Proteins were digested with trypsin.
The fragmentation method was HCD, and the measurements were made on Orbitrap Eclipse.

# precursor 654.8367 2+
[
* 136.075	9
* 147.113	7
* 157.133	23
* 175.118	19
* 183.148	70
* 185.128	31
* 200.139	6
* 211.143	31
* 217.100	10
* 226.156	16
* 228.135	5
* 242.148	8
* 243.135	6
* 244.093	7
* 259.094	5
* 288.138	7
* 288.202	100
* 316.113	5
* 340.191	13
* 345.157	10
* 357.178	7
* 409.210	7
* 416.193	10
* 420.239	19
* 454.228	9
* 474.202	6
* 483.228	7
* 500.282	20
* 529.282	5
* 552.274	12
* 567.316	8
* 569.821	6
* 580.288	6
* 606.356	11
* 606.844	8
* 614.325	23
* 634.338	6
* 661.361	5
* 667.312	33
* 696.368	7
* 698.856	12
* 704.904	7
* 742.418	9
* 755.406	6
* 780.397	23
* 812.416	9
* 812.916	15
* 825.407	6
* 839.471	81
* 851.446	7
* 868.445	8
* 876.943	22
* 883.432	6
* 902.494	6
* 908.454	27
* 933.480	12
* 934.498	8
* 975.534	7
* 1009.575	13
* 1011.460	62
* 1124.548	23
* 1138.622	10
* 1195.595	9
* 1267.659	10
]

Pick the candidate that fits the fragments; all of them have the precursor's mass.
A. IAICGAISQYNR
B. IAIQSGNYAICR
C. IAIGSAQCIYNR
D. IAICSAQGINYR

Candidate A.

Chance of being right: 99%
Ion assignments: 136.075 Y immonium | 157.133 a2 | 175.118 y1 | 185.128 b2 | 242.148 internal-GAI | 288.138 internal-AIC | 345.157 internal-AICG | 529.282 b6 | 580.288 y4 | 667.312 y5 | 780.397 y6 | 908.454 y8 | 1011.460 y9 | 1124.548 y10 | 1195.595 y11